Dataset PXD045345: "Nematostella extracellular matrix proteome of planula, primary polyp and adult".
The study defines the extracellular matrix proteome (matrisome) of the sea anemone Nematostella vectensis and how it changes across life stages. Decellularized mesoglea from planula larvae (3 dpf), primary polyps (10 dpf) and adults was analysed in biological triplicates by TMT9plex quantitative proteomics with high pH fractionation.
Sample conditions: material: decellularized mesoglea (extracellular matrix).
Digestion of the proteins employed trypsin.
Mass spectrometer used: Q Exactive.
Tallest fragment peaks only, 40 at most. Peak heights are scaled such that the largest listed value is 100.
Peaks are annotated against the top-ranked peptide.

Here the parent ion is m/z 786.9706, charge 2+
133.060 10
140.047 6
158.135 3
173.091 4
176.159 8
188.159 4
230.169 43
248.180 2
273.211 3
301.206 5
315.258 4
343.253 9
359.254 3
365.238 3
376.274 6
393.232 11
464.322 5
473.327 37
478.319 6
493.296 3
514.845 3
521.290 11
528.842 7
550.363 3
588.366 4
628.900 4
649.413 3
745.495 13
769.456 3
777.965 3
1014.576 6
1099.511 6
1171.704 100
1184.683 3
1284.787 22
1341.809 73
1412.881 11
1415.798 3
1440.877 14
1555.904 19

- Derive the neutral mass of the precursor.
  Mass (neutral) 1571.927 Da, computed as (m/z − 1.00728) × 2.

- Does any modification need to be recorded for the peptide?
  Yes. On the peptide: a TMT 6/10/11-plex tag on the N-terminus and a TMT 6/10/11-plex tag on K3.

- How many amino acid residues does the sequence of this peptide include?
  11 residues in total.

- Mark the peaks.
  y1 at 133.060 | whole tag at 230.169 | a1 at 273.211 | b1 at 301.206 | b5^2+ at 478.319 | b6^2+ at 528.842 | b3 at 745.495 | p-H2O^2+ at 777.965 | b7 at 1171.704 | b8 at 1284.787 | b9 at 1341.809 | a10 at 1412.881 | b10 at 1440.877

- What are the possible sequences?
  1. [TMT6plex]-ASK[TMT6plex]PLTDLGVN, 99%

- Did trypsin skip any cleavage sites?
  Count: 0.